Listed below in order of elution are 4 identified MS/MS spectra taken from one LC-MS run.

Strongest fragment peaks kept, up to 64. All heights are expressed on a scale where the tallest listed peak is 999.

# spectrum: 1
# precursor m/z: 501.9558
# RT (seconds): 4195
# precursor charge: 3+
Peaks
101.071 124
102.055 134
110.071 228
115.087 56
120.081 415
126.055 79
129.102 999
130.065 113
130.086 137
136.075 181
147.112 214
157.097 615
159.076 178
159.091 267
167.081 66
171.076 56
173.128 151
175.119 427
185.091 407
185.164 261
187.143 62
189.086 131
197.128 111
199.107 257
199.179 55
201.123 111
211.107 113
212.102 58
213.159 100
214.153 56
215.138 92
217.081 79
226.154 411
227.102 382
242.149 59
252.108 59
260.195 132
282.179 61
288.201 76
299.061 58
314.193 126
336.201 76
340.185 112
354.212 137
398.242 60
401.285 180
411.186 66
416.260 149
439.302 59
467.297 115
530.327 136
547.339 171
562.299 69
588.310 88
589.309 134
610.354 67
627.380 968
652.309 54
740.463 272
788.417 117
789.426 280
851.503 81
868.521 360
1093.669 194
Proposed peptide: PSPEPKQLPELIR (0.99)
Theoretical neutral mass: 1502.8457 Da
Error: -0.1 ppm
Bonds covered: 9 of 12
Residues whose order the peaks leave open: P1-S2, P3-E4, P5-K6
Ion assignments: 101.071 imm. Q, 102.055 imm. E, 157.097 a2+, 167.081 b2-H2O+, 175.119 y1+, 185.091 b2+, 288.201 y2+, 314.193 y5++, 340.185 LPE internal, 354.212 PKQ internal, 401.285 y3+, 411.186 b4+, 467.297 PKQL internal, 530.327 y4+, 547.339 y9++, 610.354 y5-NH3+, 627.380 y5+, 740.463 y6+, 851.503 y7-NH3+, 868.521 y7+, 1093.669 y9+

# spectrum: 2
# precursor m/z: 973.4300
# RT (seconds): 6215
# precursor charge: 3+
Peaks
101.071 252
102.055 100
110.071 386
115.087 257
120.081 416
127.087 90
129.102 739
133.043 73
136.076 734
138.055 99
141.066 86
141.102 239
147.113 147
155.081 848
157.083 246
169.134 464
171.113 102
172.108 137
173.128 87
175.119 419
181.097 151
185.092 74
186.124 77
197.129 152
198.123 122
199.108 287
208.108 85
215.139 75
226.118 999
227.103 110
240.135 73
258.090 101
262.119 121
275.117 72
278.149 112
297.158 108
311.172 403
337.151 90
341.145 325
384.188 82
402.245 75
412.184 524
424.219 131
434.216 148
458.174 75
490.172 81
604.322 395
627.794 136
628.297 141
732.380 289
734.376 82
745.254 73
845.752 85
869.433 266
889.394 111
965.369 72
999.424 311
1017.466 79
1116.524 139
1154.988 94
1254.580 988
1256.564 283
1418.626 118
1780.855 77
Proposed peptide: ADPGAPTPVNPC[Carbamidomethyl]C[Carbamidomethyl]YYPC[Carbamidomethyl]QHQGIC[Carbamidomethyl]VR via the M+1 peak (0.85)
Theoretical neutral mass: 2916.2564 Da
Bonds covered: 8 of 24
Residues whose order the peaks leave open: A1-G4, P6-Y15, P16-Q18, G21-I22, C23-V24
Ion assignments: 101.071 imm. Q, 110.071 imm. H, 133.043 imm. C(cam), 136.076 imm. Y, 175.119 y1+, 226.118 PGA internal, 311.172 PVN internal, 341.145 b4+, 384.188 a5+, 412.184 b5+, 424.219 PGAPT internal, 434.216 y3+, 604.322 y5+, 627.794 y10++, 628.297 y10++ M+1, 732.380 y6+, 869.433 y7+, 1254.580 y10+

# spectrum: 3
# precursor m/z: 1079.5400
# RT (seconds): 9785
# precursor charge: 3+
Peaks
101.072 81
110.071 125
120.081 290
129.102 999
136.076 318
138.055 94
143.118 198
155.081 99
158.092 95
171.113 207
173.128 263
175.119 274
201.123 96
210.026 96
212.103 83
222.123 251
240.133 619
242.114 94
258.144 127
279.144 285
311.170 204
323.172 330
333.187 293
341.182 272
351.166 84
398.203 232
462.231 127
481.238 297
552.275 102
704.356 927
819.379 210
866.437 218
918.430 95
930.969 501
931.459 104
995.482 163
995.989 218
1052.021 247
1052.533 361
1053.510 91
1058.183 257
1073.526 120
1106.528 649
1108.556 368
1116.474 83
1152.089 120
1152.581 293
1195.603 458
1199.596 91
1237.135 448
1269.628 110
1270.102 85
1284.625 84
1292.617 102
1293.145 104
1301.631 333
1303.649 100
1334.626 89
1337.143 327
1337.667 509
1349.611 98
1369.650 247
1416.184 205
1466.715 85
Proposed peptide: QKTGTAEMSSILEERILGADTSVDLEETGR (0.99)
Theoretical neutral mass: 3235.5878 Da
Error: +3.2 ppm
Bonds covered: 15 of 29
Residues whose order the peaks leave open: Q1-M8, R15-L17, A19-D20, T21-V23, L25-E26, T28-G29
Ion assignments: 101.072 a1+, 120.081 b2-H2O++, 143.118 LG-CO internal, 158.092 y1-NH3+, 171.113 LG internal, 173.128 SI-CO internal, 175.119 y1+, 201.123 SI internal, 240.133 b2-NH3+, 333.187 y3+, 341.182 b3-NH3+, 398.203 b4-NH3+, 462.231 y4+, 704.356 y6+, 819.379 y7+, 866.437 y16++, 930.969 y17++, 995.482 y18++, 995.989 y18++ M+1, 1052.021 y19++, 1073.526 parent-H2O+++, 1106.528 y10+, 1108.556 y20++, 1152.089 y21++, 1152.581 y21++ M+1, 1195.603 y22++, 1292.617 y12+, 1349.611 y13+

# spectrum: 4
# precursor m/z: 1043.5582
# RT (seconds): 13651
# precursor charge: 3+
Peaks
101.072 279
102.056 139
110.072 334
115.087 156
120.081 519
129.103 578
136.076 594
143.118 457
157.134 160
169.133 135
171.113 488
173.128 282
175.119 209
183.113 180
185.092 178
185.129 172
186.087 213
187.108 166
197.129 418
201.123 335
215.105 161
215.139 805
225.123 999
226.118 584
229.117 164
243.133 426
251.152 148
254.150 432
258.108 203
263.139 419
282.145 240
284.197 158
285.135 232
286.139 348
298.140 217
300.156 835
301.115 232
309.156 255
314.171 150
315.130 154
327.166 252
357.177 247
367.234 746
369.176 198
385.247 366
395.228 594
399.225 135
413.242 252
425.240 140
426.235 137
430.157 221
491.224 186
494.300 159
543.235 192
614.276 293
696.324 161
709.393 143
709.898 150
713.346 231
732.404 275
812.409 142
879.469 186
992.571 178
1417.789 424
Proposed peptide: ELGLVDGQELAVADVTTPQTVLFKLHFTS (0.90)
Theoretical neutral mass: 3127.6441 Da
Error: +2.8 ppm
Bonds covered: 9 of 28
Residues whose order the peaks leave open: E1-L2, V5-Q8, E9-T17, P18-V21, K24-L25, H26-S29
Ion assignments: 101.072 imm. Q, 102.056 a1+, 110.072 imm. H, 120.081 imm. F, 215.139 a2+, 225.123 b2-H2O+, 243.133 b2+, 282.145 b3-H2O+, 284.197 LGL internal, 286.139 VAD internal, 300.156 b3+, 301.115 DGQ internal, 309.156 TPQ-H2O internal, 314.171 ELA internal, 315.130 GQE internal, 327.166 TPQ internal, 357.177 AVAD internal, 385.247 a4+, 395.228 b4-H2O+, 399.225 VTTP internal, 413.242 b4+, 426.235 PQTV internal, 430.157 DGQE internal, 491.224 y4+, 494.300 b5-H2O+, 709.393 y12++, 709.898 y12++ M+1, 732.404 y6+, 812.409 b8+, 879.469 y7+, 992.571 y8+, 1417.789 y12+

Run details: Origin (species): Homo sapiens. Sample conditions: material: peripheral blood mononuclear cells; treatment: untreated control; extract: cytoplasmic proteins; method: LC-MS/MS, Q Exactive. Fragmented by HCD.